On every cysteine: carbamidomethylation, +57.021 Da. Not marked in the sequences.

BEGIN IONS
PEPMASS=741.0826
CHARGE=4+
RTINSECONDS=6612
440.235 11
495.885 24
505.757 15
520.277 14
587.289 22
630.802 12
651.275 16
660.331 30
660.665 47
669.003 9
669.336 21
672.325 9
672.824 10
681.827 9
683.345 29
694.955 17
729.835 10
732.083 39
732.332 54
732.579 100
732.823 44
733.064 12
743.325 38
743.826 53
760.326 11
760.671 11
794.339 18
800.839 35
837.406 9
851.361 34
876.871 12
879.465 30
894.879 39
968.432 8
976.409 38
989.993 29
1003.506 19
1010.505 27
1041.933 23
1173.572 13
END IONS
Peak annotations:
mz,ion
837.406,y6
743.325,y12++
495.885,y12+++
800.839,y13++
851.361,y14++
894.879,y15++
976.409,y16++
651.275,y16+++
1041.933,y17++
694.955,y17+++
760.326,y19+++
520.277,b4
683.345,b5
879.465,b7
440.235,b7++
1010.505,b8
505.757,b8++
1173.572,b9
587.289,b9++
630.802,b10++
672.325,b11-H2O++
729.835,b12-H2O++
672.824,b11-H2O++ 13C
743.826,y12++ 13C
Putative IDs:
* YKVEYPVMYSTDPEN[Ammonia-loss]GHMFNCIQR	speculative
Observed mass: 2960.301 Da

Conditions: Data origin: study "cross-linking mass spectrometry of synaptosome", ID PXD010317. Species sampled: Mus musculus. Recorded for this sample: run type: fraction series; strain: C57BL/6; material: cerebellum; extract: synaptosome fraction; treatment: DSSO cross-linking; fraction: SCX fraction 19. Proteins were cut into peptides with trypsin. Mass spectrometer: LTQ Orbitrap Elite. Fragmentation method: CID.